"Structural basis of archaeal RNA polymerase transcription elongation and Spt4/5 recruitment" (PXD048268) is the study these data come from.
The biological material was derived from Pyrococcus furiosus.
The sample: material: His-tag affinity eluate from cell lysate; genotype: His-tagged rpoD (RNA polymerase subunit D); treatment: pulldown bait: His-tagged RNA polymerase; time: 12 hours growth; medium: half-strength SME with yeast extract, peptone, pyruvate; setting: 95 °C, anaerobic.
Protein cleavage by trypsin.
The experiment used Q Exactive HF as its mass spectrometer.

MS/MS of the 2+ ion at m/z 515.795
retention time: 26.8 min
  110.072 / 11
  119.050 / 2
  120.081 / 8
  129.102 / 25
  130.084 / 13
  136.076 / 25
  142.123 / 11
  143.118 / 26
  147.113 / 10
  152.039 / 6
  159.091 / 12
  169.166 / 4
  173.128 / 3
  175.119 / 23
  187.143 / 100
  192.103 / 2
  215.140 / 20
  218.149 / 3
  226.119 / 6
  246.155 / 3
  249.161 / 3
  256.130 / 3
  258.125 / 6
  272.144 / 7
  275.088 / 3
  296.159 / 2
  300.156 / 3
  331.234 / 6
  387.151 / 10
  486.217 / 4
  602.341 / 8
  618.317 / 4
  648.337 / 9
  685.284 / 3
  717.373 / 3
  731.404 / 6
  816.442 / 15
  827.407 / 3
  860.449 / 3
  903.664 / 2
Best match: TIVDAAEIAK (0.99)
Elemental formula: C45H79N11O16
Explained intensity: 48%
Bonds covered: 6 of 9
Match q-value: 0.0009
Measured neutral mass: 1029.575 Da
Residues the ladder does not order: T1-I2, A5-E7
Peak labels: 187.14 (a2) | 129.10 (y1-H2O) | 215.14 (b2) | 816.44 (y8) | 147.11 (y1) | 387.15 (internal-DAAE) | 602.34 (y6) | 331.23 (y3) | 717.37 (y7) | 218.15 (y2)